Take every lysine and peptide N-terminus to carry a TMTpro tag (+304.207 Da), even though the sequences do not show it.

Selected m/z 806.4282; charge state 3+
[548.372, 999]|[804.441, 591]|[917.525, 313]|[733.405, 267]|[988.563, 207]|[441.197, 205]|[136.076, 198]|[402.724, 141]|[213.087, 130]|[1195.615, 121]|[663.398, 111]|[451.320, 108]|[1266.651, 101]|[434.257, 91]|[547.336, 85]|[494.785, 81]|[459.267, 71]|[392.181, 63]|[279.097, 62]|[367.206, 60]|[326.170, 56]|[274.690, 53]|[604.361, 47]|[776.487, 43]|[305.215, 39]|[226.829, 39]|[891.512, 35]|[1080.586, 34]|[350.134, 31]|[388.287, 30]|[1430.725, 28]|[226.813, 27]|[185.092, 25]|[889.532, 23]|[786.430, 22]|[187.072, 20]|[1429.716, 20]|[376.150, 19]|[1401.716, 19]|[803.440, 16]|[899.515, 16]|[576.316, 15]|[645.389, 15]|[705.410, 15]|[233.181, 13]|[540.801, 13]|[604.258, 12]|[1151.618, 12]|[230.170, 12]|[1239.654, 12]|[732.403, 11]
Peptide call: EIGEALYDAYPDLDPK 0.99
Mods: only the fixed ones
Calculated mass: 2416.2659 Da
Mass error: -1.3 ppm
Explained intensity: 90%
Bond coverage: 15 of 15
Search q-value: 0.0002
Ion assignments:
  136.08 Y immonium
  185.09 internal PD-CO
  187.07 internal GE
  213.09 internal PD
  274.69 y2++
  279.10 internal YD
  305.22 cleaved tag
  326.17 internal PDL
  350.13 internal YDA
  376.15 internal YPD
  392.18 internal LYD
  434.26 b1
  441.20 internal PDLD
  451.32 y1
  494.79 y6++
  547.34 b2
  548.37 y2
  576.32 y7++
  604.36 b3
  645.39 y3-H2O
  663.40 y3
  705.41 a4
  733.41 b4
  776.49 y4
  786.43 b5-H2O
  804.44 b5
  889.53 a6
  891.51 y5
  899.52 b6-H2O
  917.53 b6
  988.56 y6
  1080.59 b7
  1151.62 y7
  1195.62 b8
  1266.65 b9
  1401.72 a10
  1429.72 b10
  1430.73 b10 isotope

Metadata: Digested with trypsin. The experiment used Orbitrap Fusion Lumos as its mass spectrometer.